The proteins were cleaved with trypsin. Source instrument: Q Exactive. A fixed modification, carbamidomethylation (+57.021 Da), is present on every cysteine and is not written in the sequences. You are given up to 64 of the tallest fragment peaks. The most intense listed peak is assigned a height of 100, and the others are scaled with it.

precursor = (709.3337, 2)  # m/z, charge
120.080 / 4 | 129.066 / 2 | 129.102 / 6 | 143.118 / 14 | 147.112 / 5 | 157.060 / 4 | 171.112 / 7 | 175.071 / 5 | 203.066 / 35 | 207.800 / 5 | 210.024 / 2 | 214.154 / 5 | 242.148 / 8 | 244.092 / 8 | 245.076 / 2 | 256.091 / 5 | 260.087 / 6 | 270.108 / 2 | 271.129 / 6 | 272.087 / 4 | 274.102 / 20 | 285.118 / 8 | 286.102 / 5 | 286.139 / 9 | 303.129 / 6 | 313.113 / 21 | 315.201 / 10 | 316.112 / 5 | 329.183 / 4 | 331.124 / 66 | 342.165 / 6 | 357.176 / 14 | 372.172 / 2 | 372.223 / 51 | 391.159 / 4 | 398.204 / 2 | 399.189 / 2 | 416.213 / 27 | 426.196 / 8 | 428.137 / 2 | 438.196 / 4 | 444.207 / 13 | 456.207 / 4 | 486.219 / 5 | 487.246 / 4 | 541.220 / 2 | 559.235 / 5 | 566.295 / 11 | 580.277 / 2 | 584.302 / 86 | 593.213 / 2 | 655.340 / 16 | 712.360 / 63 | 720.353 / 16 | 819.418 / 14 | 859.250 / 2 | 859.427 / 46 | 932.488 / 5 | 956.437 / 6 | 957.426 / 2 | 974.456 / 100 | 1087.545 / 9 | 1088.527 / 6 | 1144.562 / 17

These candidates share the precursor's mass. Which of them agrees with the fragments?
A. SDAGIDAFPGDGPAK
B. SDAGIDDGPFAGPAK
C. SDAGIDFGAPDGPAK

C - SDAGIDFGAPDGPAK.

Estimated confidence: 99%
Ions assigned: imm. F = 120.080, AG internal = 129.066, y1-H2O = 129.102, GI-CO internal = 143.118, y1 = 147.112, GI internal = 171.112, a2 = 175.071, b2 = 203.066, AGI internal = 242.148, DAG internal = 244.092, b3-H2O = 256.091, PDG internal = 270.108, b3 = 274.102, GID internal = 286.139, a4 = 303.129, b4-H2O = 313.113, y3 = 315.201, b4 = 331.124, DAGI internal = 357.176, y4 = 372.223, DFGA internal = 391.159, a5 = 416.213, b5-H2O = 426.196, PDGPA internal = 438.196, b5 = 444.207, y5 = 487.246, b6-H2O = 541.220, b6 = 559.235, y6-H2O = 566.295, y6 = 584.302, y7 = 655.340, y8 = 712.360, y9 = 859.427, y10-H2O = 956.437, y10-NH3 = 957.426, y10 = 974.456, y11 = 1087.545, y12 = 1144.562